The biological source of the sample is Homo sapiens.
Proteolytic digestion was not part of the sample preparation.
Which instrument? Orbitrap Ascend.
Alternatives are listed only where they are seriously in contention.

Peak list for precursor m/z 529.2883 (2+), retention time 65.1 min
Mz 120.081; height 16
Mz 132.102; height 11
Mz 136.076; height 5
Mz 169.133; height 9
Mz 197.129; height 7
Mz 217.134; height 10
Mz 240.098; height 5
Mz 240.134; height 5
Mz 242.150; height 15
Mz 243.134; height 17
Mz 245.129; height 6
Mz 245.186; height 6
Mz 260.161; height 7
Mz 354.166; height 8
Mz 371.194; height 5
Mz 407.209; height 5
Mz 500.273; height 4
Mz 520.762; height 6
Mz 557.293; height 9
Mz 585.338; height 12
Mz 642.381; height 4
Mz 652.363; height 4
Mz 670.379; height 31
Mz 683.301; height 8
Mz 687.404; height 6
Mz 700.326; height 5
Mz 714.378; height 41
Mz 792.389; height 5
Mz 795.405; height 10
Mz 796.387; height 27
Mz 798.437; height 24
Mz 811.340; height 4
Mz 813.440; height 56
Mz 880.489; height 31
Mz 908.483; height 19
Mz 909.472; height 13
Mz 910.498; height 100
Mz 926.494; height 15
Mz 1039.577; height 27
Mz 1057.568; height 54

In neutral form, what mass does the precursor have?
1056.562 Da, i.e. (m/z − 1.00728) × 2.

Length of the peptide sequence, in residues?
The peptide has 9 residues.

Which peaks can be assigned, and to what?
132.102 = y1 +L; 585.338 = y5; 714.378 = y6 +E; 813.440 = y7 +V; 910.498 = y8 +P; 245.129 = b2 +FP; 217.134 = a2; 1057.568 = precursor; 120.081 = imm F

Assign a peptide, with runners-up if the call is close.
FPVEERPAL
Estimated confidence: 99%

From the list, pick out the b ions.
b2.

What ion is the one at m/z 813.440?
m/z 813.440 = y7; the last 7 residues (VEERPAL), charge 1+.